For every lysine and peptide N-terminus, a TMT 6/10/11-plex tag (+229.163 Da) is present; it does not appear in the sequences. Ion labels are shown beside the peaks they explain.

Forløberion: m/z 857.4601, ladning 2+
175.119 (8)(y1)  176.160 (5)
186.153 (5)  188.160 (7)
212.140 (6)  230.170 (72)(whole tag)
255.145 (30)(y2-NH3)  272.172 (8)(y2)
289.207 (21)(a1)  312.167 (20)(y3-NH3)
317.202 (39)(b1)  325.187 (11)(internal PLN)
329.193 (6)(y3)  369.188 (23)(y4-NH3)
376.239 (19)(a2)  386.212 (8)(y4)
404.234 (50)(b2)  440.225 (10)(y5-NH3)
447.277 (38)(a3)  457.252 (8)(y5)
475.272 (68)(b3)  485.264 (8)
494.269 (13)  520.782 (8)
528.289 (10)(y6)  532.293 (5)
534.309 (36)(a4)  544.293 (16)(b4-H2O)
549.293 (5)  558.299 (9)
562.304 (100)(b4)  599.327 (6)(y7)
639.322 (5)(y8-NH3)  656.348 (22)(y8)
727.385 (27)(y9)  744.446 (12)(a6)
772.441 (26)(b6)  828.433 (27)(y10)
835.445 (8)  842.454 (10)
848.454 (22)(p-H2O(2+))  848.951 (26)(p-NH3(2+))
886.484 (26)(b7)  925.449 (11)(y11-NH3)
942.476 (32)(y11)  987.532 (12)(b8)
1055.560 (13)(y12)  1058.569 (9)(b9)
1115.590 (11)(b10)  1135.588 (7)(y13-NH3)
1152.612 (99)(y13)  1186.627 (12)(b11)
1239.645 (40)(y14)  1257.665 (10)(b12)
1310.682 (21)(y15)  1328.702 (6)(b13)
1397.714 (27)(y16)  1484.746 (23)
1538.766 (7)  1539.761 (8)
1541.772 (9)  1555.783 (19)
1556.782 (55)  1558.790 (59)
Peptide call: SSASPLNTAGAAAGGPR, probability 99%
Mods: only the fixed ones | Theoretical neutral mass: 1712.9009 Da | Precursor mass error: +2.8 ppm | Explained intensity: 81%

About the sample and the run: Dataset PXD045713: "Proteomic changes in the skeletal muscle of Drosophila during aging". This sample is of Drosophila melanogaster origin. Sample details: run type: fraction series; strain: w1118; material: thorax (skeletal muscle), male; mixed conditions: age 1 week and 8 weeks; fraction: 15. The digesting enzyme was trypsin. Instrument and fragmentation method: Orbitrap Fusion, HCD.